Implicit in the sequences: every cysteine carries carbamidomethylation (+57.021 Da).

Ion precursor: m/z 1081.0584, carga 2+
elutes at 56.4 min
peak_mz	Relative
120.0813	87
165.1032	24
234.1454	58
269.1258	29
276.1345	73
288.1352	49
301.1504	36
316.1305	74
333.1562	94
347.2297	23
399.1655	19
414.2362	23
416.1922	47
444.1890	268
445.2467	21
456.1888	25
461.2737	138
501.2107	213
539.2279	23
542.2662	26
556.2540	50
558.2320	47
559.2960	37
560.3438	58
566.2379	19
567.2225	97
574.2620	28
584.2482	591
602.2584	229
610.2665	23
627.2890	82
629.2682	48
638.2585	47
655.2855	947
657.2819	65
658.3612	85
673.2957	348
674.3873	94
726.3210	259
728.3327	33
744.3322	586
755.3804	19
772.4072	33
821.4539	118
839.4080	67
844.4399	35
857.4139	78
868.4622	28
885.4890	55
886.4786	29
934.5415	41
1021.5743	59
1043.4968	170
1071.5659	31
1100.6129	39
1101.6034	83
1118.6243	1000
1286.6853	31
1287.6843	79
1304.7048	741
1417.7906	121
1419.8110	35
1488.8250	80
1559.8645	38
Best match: (-17.03)-QGFQGTAAIWPSLFNVNLSK
Probability correct: 99%
Monoisotopic mass: 2160.1004 Da
Intensity explained: 88%
Backbone bonds with an ion: 16 of 19
Organism: Homo sapiens
Precursor neutral mass: 2160.102 Da
Stretches of unproven order: Q1-F3, S19-K20
Annotated peaks:
m/z 120.0813: imm(F)
m/z 234.1454: y2
m/z 276.1345: int(FQ)
m/z 288.1352: a3
m/z 301.1504: int(GTAA)
m/z 316.1305: b3
m/z 333.1562: int(GFQ)
m/z 347.2297: y3
m/z 414.2362: int(VNLS)
m/z 416.1922: a4
m/z 444.1890: b4
m/z 445.2467: int(PSLF)
m/z 461.2737: y4
m/z 501.2107: b5
m/z 560.3438: y5
m/z 574.2620: a6
m/z 584.2482: b6-H2O
m/z 602.2584: b6
m/z 655.2855: b7-H2O
m/z 658.3612: int(PSLFNV)
m/z 673.2957: b7
m/z 674.3873: y6
m/z 726.3210: b8-H2O
m/z 744.3322: b8
m/z 821.4539: y7
m/z 839.4080: b9-H2O
m/z 857.4139: b9
m/z 934.5415: y8
m/z 1021.5743: y9
m/z 1043.4968: b10
m/z 1100.6129: y10-H2O
m/z 1101.6034: y10-NH3
m/z 1118.6243: y10
m/z 1286.6853: y11-H2O
m/z 1287.6843: y11-NH3
m/z 1304.7048: y11
m/z 1417.7906: y12
m/z 1488.8250: y13
m/z 1559.8645: y14

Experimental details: Origin (species): Homo sapiens. Fragment ions were generated by HCD.